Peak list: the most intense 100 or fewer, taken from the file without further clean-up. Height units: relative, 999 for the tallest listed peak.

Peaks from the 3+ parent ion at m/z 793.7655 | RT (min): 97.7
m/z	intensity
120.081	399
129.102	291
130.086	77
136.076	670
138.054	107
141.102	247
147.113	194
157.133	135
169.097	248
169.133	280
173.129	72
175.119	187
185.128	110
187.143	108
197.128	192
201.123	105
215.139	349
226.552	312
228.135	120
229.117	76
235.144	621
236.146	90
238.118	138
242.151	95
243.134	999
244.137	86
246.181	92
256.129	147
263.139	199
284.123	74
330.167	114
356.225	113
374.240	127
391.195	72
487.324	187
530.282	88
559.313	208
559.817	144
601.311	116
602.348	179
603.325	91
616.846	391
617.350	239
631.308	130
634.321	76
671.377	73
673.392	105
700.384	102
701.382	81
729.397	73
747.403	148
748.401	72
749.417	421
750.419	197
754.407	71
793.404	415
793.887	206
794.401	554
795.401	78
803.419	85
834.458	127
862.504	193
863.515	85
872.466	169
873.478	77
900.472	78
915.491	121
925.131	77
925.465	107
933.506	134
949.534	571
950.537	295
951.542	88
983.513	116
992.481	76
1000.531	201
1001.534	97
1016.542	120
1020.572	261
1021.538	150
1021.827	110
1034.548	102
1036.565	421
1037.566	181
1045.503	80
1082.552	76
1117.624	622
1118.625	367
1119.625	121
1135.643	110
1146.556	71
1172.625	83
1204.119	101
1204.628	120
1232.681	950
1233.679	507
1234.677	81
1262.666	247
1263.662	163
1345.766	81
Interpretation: YVQDKLSVTLDPASLFDIQVK 99%
Modified residues: none | Molecular formula: C109H175N25O34 | Precursor mass error: +0.6 ppm | Matched intensity: 44% | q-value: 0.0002 | Protein's organism: Fervidobacterium pennivorans
Peak labels:
* 136.076 = imm. Y
* 1117.624 = y10+
* 235.144 = a2+
* 949.534 = y8+
* 749.417 = y6+
* 120.081 = imm. F
* 1118.625 = y10+ M+1
* 950.537 = y8+ M+1
* 129.102 = y1-H2O+
* 1020.572 = y9+
* 1262.666 = b11+
* 559.313 = y10++
* 263.139 = b2+
* 750.419 = y6+ M+1
* 147.113 = y1+
* 862.504 = y7+
* 487.324 = y4+
* 602.348 = y5+
* 1263.662 = b11+ M+1
* 747.403 = b6+
* 256.129 = PAS internal
* 559.817 = y10++ M+1
* 238.118 = PAS-H2O internal
* 933.506 = b8+
* 631.308 = PASLFD internal
* 374.240 = y3+
* 1119.625 = y10+ M+2
* 915.491 = b8-H2O+
* 1016.542 = b9-H2O+
* 330.167 = TLD internal
* 1034.548 = b9+
* 246.181 = y2+
* 236.146 = a2+ M+1
* 951.542 = y8+ M+2
* 863.515 = y7+ M+1
* 130.086 = y1-NH3+
* 634.321 = b5+
* 284.123 = DPA internal
* 729.397 = b6-H2O+
* 391.195 = b3+
* 748.401 = b6+ M+1

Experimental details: Sample origin: Fervidobacterium pennivorans DSM 9078. Sample details: strain: DSM 9078; genome: CP003260. The proteins underwent trypsin digestion. The instrument used was Orbitrap Exploris 480.